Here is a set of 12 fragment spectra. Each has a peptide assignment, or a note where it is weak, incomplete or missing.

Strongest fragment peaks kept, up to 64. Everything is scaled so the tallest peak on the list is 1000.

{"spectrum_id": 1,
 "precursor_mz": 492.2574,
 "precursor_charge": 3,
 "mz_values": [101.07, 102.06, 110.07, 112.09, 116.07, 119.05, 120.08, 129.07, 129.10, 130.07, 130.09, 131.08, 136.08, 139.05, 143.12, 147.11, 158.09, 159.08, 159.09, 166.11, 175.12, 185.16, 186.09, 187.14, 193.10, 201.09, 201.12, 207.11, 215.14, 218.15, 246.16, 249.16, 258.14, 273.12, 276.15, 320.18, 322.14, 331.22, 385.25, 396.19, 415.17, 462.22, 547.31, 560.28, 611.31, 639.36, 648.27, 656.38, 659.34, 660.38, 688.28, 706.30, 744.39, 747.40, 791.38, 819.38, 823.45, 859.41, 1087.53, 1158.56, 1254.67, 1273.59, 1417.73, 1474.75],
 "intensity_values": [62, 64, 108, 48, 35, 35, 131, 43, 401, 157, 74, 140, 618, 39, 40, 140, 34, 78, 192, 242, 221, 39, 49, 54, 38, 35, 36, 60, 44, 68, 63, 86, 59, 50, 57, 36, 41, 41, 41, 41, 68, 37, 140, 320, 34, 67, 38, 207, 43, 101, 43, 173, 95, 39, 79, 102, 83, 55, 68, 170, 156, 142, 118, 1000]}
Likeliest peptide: GYH[Carbamidomethyl]FSGIPLDRR 80%; alternatively [Carbamidomethyl]-GYHFSGIPLDRR 5%
Species: Trypanosoma brucei
Assignments, assuming the first: y1 175.12, y2 331.22, y2^2+ 166.11, y5 656.38, y10 1254.67, y11 1417.73, b3 415.17, b6 706.30, b7 819.38, y1-NH3 158.09, y5-NH3 639.36, y5-NH3^2+ 320.18, b6-H2O 688.28, a2 193.10, a7 791.38, parent 1474.75, int. SGI 258.14, imm. H 110.07, imm. R-NH3 112.09, imm. F 120.08, imm. Y 136.08

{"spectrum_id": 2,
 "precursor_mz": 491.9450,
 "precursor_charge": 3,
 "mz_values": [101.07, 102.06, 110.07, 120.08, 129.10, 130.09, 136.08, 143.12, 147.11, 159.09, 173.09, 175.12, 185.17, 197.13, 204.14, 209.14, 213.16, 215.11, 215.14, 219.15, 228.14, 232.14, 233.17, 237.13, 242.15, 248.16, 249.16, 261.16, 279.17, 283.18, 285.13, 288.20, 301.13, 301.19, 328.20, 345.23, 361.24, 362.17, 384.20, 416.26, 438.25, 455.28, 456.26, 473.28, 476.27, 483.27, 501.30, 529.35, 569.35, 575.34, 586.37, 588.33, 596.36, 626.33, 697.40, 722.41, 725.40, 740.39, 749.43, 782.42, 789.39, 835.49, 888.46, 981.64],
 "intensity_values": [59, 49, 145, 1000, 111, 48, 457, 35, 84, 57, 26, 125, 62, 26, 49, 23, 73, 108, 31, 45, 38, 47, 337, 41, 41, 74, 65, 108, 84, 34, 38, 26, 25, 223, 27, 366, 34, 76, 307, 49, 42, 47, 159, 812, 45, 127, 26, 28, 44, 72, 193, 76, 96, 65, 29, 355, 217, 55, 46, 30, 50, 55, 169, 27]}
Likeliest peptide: unidentified

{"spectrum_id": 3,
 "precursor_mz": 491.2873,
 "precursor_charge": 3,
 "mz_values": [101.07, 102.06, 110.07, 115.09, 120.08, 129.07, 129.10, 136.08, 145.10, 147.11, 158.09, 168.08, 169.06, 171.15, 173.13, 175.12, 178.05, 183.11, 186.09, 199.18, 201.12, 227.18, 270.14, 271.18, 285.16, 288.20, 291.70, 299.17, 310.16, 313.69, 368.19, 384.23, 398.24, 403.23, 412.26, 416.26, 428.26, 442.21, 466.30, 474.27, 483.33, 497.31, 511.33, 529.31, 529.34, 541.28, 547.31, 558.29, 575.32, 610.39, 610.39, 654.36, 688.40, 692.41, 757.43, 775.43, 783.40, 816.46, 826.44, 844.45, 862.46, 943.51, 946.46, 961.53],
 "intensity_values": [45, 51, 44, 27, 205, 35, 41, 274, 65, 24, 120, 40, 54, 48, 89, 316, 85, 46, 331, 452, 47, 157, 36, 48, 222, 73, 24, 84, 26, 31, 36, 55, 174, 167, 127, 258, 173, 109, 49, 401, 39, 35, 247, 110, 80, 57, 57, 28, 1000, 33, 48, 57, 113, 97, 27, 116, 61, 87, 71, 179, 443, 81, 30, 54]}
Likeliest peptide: LIGQVVSSLTAS[Formyl]LR 90%
Chemical formula: C64H114N18O21
Species: Trypanosoma brucei
Assignments: y1 175.12, y2 288.20, y3 403.23, y4 474.27, y5 575.32, y6 688.40, y7 775.43, y8 862.46, y9 961.53, b2 227.18, b4 412.26, b5 511.33, b6 610.39, y1-NH3 158.09, y2-NH3 271.18, y5-NH3 558.29, y7-H2O 757.43, y8-H2O 844.45, y9-H2O 943.51, a2 199.18, a5 483.33, int. SL-CO 173.13, int. SL-H2O 183.11, int. GQ 186.09, int. SL 201.12, int. GQV 285.16, int. IGQ 299.17, int. GQVV 384.23, int. IGQV 398.24, imm. Q 101.07

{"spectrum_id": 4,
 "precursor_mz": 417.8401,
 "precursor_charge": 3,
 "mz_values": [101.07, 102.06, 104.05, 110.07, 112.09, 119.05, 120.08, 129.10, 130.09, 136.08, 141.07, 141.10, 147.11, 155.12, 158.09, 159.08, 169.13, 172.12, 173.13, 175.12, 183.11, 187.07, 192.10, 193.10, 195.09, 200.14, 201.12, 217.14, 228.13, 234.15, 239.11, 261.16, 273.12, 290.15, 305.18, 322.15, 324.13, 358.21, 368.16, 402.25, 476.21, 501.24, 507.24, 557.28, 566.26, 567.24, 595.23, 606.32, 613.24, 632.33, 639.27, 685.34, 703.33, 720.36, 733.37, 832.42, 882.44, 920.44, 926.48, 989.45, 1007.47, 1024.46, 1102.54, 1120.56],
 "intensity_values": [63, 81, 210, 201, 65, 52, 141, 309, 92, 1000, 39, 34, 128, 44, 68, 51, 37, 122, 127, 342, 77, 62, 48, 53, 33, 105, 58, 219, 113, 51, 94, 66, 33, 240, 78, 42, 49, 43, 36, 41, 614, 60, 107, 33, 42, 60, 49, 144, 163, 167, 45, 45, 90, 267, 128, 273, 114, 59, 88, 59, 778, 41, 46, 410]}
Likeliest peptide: THT[Formyl]MGGYGEDR 75%; alternatively [Formyl]-THTMGGYGEDR 10%
Species: Trypanosoma brucei
Assignments, assuming the first: y1 175.12, y2 290.15, y4 476.21, y5 639.27, b2 239.11, b3 368.16, b6 613.24, y1-NH3 158.09, y2-NH3 273.12, b6-H2O 595.23, imm. E 102.06, imm. M 104.05, imm. H 110.07, imm. R-NH3 112.09, imm. Y 136.08

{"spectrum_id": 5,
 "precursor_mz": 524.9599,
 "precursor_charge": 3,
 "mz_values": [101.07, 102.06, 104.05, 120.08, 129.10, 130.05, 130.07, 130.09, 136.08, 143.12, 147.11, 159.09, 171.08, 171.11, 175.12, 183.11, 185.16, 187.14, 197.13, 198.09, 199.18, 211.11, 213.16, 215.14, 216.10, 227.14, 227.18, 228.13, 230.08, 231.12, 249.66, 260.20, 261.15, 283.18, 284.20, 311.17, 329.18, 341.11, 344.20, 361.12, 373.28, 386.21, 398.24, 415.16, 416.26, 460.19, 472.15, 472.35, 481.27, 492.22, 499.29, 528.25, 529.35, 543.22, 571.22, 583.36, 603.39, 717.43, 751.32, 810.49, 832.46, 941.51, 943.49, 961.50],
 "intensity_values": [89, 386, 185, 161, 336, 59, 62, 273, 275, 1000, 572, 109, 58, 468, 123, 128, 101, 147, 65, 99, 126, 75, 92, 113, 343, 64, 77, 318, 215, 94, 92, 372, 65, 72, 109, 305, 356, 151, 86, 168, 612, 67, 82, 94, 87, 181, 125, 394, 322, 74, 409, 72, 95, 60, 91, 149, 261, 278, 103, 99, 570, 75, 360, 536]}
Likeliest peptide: AVLNTLEN[Deamidated]NMVLLK 95%
Chemical formula: C69H121N17O22S
Species: Trypanosoma brucei
Assignments: y1 147.11, y2 260.20, y3 373.28, y3^2+ 187.14, y4 472.35, y5 603.39, y6 717.43, y7 832.46, y8 961.50, b2 171.11, b3 284.20, b4 398.24, b5 499.29, y1-H2O 129.10, y1-NH3 130.09, y8-H2O 943.49, b5-H2O 481.27, a2 143.12, int. VL-CO 185.16, int. TL-H2O 197.13, int. NT-H2O 198.09, int. LL-CO 199.18, int. VL 213.16, int. TL 215.14, int. NT 216.10, int. LL 227.18, int. LN 228.13, int. N[Deamidated]N 230.08, int. MV 231.12, int. LNT-H2O 311.17, int. LNT 329.18, int. MVL 344.20, int. N[Deamidated]NM 361.12, int. N[Deamidated]NMV 460.19, imm. E 102.06, imm. M 104.05

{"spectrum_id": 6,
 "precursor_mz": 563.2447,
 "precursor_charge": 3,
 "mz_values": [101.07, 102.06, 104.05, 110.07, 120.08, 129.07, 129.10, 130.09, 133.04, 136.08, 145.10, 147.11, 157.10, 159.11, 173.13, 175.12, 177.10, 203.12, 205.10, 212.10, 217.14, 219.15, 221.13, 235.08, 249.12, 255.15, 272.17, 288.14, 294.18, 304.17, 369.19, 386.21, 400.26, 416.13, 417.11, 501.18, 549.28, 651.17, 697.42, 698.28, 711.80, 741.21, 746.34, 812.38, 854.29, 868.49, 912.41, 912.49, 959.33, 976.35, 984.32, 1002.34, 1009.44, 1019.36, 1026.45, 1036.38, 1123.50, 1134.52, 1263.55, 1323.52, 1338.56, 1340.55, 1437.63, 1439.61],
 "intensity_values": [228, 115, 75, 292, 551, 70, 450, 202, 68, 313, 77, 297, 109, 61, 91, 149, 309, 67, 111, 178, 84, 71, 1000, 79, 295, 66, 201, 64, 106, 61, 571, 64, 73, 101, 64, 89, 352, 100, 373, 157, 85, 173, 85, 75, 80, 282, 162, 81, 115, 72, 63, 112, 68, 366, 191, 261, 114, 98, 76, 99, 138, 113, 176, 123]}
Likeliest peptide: TFVMGVNHNDYNPR + an aluminium ion in place of three protons (+23.958 Da) (site open) 40%
Assignments: y1 175.12, y2 272.17, y3 386.21, y4 549.28, y11 1340.55, y12 1439.61, b2 249.12, y2-NH3 255.15, y3-NH3 369.19, y8-NH3 1036.38, y11-NH3 1323.52, y12-NH3^2+ 711.80, a2 221.13, int. GV-CO 129.10, int. GV 157.10, int. NP 212.10, int. VMG 288.14, imm. M 104.05, imm. H 110.07, imm. F 120.08, imm. Y 136.08

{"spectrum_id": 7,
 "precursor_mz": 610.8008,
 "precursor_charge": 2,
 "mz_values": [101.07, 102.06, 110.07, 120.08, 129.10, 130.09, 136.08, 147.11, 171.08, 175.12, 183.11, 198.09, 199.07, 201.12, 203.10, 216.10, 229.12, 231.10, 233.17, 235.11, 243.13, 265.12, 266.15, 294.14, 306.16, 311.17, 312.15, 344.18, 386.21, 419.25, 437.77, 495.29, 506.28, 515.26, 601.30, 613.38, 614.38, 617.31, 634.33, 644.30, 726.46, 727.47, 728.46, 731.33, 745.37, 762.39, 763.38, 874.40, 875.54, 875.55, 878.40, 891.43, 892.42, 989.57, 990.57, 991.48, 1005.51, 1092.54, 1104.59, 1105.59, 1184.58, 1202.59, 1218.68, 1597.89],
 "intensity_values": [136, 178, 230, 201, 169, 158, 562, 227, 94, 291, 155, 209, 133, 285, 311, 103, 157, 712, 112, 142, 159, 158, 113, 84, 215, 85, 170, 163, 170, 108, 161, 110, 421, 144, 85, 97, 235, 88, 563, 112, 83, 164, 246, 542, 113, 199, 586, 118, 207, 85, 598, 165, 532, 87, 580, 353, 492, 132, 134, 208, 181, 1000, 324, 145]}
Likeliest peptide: QSLEQ[Deamidated]QSLMR 98%
Chemical formula: C49H85N15O19S
Species: Trypanosoma brucei
Assignments: y1 175.12, y2 306.16, y3 419.25, y4 506.28, y5 634.33, y6 763.38, y7 892.42, y8 1005.51, y9 1092.54, b2 216.10, y5-NH3 617.31, y6-H2O 745.37, b2-H2O 198.09, b2-NH3 199.07, b3-H2O 311.17, b3-NH3 312.15, a1 101.07, imm. E 102.06

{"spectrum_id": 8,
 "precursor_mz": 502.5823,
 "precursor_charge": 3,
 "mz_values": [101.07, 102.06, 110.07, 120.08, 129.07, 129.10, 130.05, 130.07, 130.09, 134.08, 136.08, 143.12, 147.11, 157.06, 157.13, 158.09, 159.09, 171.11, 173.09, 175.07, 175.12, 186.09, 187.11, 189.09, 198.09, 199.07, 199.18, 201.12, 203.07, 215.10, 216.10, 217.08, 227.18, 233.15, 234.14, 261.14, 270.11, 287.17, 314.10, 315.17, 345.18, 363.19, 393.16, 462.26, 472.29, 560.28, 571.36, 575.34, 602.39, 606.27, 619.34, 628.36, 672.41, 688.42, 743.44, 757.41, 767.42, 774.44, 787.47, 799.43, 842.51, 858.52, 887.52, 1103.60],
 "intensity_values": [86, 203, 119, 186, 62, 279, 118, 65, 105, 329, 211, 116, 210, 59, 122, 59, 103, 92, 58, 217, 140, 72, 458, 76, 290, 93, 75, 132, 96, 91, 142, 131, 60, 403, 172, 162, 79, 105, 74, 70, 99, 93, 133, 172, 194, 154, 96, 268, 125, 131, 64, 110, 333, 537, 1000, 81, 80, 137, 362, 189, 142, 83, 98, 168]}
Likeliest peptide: DSEASEIQT[Formyl]ELKK 25%; alternatively DSEASEIQTELK[Formyl]K 15%
Assignments, assuming the first: y1 147.11, y6 774.44, y7 887.52, y9 1103.60, b2 203.07, y1-H2O 129.10, y1-NH3 130.09, y5-H2O 628.36, y6-NH3 757.41, b3-H2O 314.10, a2 175.07, imm. Q 101.07, imm. E 102.06

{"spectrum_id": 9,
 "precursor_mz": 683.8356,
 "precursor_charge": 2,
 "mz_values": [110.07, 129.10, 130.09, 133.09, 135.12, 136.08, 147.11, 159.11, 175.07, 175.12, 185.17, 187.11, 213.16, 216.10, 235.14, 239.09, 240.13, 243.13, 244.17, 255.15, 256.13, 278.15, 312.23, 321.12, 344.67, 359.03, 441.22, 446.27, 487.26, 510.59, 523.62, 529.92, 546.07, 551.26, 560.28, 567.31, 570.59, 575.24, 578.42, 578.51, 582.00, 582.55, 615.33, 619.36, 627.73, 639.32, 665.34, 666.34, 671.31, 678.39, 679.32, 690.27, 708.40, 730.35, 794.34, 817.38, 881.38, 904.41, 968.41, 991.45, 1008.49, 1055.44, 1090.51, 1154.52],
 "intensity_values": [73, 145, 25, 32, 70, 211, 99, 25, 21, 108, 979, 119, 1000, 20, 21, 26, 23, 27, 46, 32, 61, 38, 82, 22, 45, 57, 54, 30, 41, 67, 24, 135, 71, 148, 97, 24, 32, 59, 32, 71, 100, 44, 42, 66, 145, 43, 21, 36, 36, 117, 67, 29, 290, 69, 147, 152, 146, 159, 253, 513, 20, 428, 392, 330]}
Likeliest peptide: VIVSSSS[Formyl]GASAAM[Oxidation]R 85%
Chemical formula: C54H95N17O22S
Species: Trypanosoma brucei
Assignments: y1 175.12, y5 551.26, y7 679.32, y9 881.38, y10 968.41, y11 1055.44, y12 1154.52, b2 213.16, b3 312.23, y7-CH4SO 615.33, y8-CH4SO 730.35, y9-CH4SO 817.38, y10-CH4SO 904.41, y11-CH4SO 991.45, y12-CH4SO 1090.51, a2 185.17, int. VS-CO 159.11, int. SS 175.07, int. VS 187.11, int. GAS 216.10

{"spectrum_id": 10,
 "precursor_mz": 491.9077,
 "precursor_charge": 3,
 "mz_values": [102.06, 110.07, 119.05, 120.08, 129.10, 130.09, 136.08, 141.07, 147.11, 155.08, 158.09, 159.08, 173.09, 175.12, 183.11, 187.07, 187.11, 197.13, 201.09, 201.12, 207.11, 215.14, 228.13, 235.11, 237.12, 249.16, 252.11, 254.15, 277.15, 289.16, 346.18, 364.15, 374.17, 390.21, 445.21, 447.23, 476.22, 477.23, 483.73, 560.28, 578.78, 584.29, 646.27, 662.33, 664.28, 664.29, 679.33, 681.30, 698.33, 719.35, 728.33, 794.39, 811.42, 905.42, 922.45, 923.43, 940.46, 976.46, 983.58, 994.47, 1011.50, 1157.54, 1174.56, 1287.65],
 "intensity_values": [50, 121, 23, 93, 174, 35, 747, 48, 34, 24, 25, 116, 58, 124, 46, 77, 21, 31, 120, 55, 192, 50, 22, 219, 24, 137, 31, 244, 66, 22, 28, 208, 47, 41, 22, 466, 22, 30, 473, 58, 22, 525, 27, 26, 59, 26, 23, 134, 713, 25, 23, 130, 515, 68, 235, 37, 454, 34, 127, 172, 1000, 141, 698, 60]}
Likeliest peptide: [Formyl]-ASIYAEINHGTNR 50%; alternatively AS[Formyl]IYAEINHGTNR 35%
Assignments, assuming the first: y1 175.12, y2 289.16, y3 390.21, y4 447.23, y5 584.29, y6 698.33, y7 811.42, y8 940.46, y9 1011.50, y10 1174.56, y11 1287.65, b2 187.07, y1-NH3 158.09, y6-NH3 681.30, y7-NH3 794.39, y8-H2O 922.45, y8-NH3 923.43, y9-NH3 994.47, y10-NH3 1157.54, y10-H2O^2+ 578.78, y12-NH3^2+ 679.33, b4-H2O 445.21, a2 159.08, int. AE-CO 173.09, int. SI-H2O 183.11, int. AE 201.09, int. SI 201.12, int. YA-CO 207.11, int. IN 228.13, int. YA 235.11, int. IY-CO 249.16, int. NH 252.11, int. IY 277.15, int. YAE 364.15, int. IYAE 477.23, imm. E 102.06, imm. H 110.07, imm. Y 136.08

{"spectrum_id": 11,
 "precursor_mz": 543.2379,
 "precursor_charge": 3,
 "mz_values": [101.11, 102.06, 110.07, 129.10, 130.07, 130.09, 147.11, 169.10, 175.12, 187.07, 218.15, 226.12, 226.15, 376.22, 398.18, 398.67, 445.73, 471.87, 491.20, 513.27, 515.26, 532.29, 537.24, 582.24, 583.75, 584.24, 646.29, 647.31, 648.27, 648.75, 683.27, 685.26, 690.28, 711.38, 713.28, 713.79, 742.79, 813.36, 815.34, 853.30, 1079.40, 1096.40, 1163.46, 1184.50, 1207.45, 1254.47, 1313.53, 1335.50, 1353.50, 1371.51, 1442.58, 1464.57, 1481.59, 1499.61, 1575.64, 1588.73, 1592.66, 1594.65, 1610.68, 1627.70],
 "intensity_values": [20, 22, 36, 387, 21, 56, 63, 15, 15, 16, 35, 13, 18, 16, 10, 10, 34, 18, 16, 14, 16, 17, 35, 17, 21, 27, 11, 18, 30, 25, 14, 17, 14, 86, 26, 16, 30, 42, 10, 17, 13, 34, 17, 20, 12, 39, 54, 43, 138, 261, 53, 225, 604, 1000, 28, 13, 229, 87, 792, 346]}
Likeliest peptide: KGEEQNEKDQWAK, carrying a calcium ion in place of two protons (+37.947 Da) at an undetermined site 90%
Species: Trypanosoma brucei
Assignments: y1 147.11, y2 218.15, y4 532.29, y5 647.31, y9 1184.50, y10 1313.53, y11 1442.58, y12 1499.61, b7 853.30, b8^2+ 491.20, b9 1096.40, b12 1481.59, y1-H2O 129.10, y1-NH3 130.09, y4-NH3 515.26, y9-H2O^2+ 583.75, y9-NH3^2+ 584.24, y10-H2O^2+ 648.27, y10-NH3^2+ 648.75, y11-NH3^2+ 713.28, b2-NH3 169.10, b9-NH3 1079.40, b10-NH3 1207.45, b12-NH3 1464.57, a1 101.11, parent-H2O^3+ 537.24, parent 1627.70, int. GE 187.07, imm. E 102.06

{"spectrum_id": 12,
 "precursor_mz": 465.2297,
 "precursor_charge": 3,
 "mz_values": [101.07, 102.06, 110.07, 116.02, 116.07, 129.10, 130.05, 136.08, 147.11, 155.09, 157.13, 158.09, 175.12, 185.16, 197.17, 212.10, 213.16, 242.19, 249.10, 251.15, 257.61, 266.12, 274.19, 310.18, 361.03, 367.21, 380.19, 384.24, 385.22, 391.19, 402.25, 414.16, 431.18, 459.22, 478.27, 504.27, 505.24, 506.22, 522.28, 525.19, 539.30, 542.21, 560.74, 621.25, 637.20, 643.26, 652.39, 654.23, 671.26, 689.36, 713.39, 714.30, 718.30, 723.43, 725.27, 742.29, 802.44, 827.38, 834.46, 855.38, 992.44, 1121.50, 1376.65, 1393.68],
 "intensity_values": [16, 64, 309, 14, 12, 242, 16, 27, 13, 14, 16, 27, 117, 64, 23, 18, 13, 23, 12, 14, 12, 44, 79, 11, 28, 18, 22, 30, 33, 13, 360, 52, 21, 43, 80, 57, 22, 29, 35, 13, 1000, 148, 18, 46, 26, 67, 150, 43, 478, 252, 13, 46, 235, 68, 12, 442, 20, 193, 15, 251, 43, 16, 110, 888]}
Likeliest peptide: C[Carbamidomethyl]NRQ[Ammonia-loss]EAIHQVR 60%; alternatively C[Carbamidomethyl]N[Ammonia-loss]RQEAIHQVR 15%
Assignments, assuming the first: y1 175.12, y2 274.19, y3 402.25, y4 539.30, y5 652.39, y6 723.43, b3 431.18, b4 542.21, b5 671.26, b6 742.29, b7 855.38, b8 992.44, y1-NH3 158.09, y3-H2O 384.24, y3-NH3 385.22, y4-NH3 522.28, y7-H2O 834.46, b3-NH3 414.16, b4-NH3 525.19, b5-NH3 654.23, b6-NH3 725.27, a5 643.26, a6 714.30, a7 827.38, parent-H2O^3+ 459.22, parent 1393.68, int. IH 251.15, int. HQ 266.12, imm. Q 101.07, imm. E 102.06, imm. H 110.07

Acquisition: The specimen is from Trypanosoma brucei. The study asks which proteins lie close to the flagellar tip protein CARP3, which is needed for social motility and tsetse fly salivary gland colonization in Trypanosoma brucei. Protease: trypsin. Data were collected on Q Exactive. Multiply charged fragments may be listed at their singly charged m/z, since the data were charge-deconvoluted.